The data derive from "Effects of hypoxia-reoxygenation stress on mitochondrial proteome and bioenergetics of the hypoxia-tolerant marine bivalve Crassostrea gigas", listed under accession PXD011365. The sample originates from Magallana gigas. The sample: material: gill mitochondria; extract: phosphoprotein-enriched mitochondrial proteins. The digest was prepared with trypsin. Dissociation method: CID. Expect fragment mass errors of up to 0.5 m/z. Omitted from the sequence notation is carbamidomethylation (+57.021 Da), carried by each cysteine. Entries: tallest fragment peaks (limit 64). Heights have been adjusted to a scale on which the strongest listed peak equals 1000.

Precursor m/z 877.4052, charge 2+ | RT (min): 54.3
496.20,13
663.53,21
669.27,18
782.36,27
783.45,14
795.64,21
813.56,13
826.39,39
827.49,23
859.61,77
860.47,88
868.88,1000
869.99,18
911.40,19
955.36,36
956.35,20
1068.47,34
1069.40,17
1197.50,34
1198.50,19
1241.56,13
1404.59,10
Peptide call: QGNEKEIESNEYWK
Chance of being right: 99%
Also possible: none in contention
Modifications: none | Chemical formula: C76H112N20O28 | Calculated mass: 1752.7955 Da | Precursor mass error: +0.2 ppm | Observed mass: 1752.796 Da | Order not fixed by the main ion series: Q1-E4, S9-E11, Y12-K14
Ions assigned:
y3: 496.20
y10 2+: 663.53
b6-NH3: 669.27
b7-NH3: 782.36
b7-NH3 13C: 783.45
y6: 826.39
y6 13C: 827.49
b8-NH3: 911.40
y7: 955.36
y7 13C: 956.35
y8: 1068.47
y8 13C: 1069.40
y9: 1197.50
y9 13C: 1198.50
b12-NH3: 1404.59